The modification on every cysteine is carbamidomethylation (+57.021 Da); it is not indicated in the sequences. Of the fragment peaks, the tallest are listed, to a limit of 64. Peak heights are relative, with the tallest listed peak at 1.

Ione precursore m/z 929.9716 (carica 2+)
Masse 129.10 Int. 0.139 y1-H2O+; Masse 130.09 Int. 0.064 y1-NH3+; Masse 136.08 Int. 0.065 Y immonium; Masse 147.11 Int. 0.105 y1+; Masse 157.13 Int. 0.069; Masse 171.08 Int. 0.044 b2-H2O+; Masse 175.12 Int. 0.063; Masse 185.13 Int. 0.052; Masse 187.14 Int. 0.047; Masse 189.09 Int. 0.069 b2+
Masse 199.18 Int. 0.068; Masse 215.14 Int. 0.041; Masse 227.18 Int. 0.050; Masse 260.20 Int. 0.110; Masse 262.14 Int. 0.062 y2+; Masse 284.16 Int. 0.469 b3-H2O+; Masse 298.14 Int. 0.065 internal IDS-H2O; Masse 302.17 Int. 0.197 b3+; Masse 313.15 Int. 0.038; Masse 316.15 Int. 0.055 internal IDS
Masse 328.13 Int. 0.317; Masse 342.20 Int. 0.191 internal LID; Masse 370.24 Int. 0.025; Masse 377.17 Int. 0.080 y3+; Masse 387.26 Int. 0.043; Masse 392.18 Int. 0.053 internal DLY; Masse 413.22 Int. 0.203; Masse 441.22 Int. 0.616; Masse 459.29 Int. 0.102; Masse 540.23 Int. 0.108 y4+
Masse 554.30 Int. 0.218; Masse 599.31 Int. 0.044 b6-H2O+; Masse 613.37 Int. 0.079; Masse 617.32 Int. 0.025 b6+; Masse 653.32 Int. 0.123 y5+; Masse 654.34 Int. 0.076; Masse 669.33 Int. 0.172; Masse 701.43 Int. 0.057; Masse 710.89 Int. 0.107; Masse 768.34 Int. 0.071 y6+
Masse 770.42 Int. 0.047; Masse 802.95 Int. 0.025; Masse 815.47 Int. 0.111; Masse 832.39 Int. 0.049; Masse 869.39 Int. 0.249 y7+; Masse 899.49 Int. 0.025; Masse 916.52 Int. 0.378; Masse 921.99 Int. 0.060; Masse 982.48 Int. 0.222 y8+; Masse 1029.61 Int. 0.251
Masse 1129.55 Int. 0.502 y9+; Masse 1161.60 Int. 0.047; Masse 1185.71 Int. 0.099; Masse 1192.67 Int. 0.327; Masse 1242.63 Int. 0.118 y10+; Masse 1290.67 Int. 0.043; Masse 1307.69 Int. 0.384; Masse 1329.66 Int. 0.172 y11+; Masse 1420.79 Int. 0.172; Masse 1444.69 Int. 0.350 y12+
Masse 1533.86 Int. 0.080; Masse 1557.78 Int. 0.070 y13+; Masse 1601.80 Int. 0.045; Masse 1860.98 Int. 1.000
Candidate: STLIDSLFLTDLYDDK
Probability correct: 0.99
Chemical formula: C84H131N17O30
Mass error: +2.1 ppm
Share of listed intensity explained: 39%
Cleavages seen: 14 of 15
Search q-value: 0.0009
Order not fixed by the main ion series: S1-T2

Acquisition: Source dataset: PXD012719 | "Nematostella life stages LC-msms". Species of origin: Nematostella vectensis. Peptides were produced with trypsin as the protease. Instrument for these spectra: Q Exactive. Fragments with a clear isotope pattern were recalculated as singly charged ions.